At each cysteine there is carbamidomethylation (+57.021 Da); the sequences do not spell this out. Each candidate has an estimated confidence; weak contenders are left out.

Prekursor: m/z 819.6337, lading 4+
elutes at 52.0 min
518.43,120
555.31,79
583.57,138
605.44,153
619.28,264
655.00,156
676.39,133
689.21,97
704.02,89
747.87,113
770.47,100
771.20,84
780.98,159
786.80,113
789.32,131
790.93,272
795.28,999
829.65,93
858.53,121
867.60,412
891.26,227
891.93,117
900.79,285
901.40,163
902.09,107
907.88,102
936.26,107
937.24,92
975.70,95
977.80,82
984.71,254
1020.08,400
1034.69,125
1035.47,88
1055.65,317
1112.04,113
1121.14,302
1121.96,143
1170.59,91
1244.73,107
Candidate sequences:
* APTTALPQGVVMAAS(+79.97)PGSLHS(+79.97)PQQLAEEATR | 70%
* APTTALPQGVVMAAS(+79.97)PGS(+79.97)LHSPQQLAEEATR | 20%
The site of the modification is ambiguous.
Peak annotations (best match): 555.31 is b6+; 605.44 is y5+; 676.39 is y6+; 747.87 is y20+++; 786.80 is b16++; 789.32 is y7+; 795.28 is precursor-H3PO4++++; 901.40 is y16++; 984.71 is y17++; 1020.08 is y18++; 1055.65 is y19++; 1121.14 is y20++; 1170.59 is y21++

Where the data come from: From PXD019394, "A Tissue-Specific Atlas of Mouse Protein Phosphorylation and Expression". organism=Mus musculus. Experimental condition: run type: fraction series; material: testis; extract: phosphopeptides, SCX-IMAC enrichment; fraction: 4. Digestion protease: trypsin. Instrument: LTQ Orbitrap (fragmentation by CID). Fragments were measured at unit resolution, so match them within 0.5 m/z.